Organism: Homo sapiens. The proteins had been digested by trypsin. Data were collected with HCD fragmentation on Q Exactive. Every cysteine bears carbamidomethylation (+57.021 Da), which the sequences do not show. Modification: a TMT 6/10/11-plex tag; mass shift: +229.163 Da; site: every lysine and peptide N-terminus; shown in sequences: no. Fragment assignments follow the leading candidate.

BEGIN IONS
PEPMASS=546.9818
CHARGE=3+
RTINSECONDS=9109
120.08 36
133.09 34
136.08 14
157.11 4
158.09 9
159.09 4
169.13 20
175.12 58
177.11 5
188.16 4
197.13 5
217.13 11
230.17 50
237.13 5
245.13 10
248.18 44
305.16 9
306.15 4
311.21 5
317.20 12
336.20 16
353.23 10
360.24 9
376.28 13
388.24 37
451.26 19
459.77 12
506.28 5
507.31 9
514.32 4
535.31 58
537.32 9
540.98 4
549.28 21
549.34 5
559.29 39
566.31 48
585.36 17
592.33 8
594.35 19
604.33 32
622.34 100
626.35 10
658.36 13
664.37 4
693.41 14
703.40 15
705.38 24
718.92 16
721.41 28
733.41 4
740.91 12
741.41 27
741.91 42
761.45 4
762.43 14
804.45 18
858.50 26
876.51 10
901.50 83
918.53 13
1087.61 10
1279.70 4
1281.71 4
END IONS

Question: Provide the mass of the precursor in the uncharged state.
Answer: A neutral mass of 1637.924 Da follows from (m/z − 1.00728) × 3.

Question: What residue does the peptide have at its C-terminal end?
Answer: Arginine, symbol R.

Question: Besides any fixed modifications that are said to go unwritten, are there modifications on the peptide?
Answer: Negative.

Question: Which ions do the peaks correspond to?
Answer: [(175.12, "y1"), (566.31, "y4"), (918.53, "y7"), (459.77, "y7^2"), (626.35, "y10^2"), (317.20, "b1"), (388.24, "b2"), (535.31, "b3"), (622.34, "b4"), (721.41, "b5"), (537.32, "b8^2"), (157.11, "y1-18"), (158.09, "y1-17"), (305.16, "y2-17"), (549.28, "y4-17"), (705.38, "y5-17"), (804.45, "y6-17"), (901.50, "y7-17"), (451.26, "y7-17^2"), (1087.61, "y9-17"), (604.33, "b4-18"), (703.40, "b5-18"), (360.24, "a2"), (507.31, "a3"), (594.35, "a4"), (693.41, "a5"), (540.98, "prec-18^3"), (169.13, "int VP-28"), (197.13, "int VP"), (217.13, "int PF-28"), (245.13, "int PF"), (306.15, "int AFS"), (353.23, "int PVR"), (120.08, "imm(F)"), (230.17, "intact tag")]

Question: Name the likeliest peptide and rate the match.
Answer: SAFSVPVRPFFR - almost certain, 99%

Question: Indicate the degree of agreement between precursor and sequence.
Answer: A theoretical m/z of 546.9821 puts the error at -0.6 ppm.

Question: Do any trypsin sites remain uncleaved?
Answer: It has none.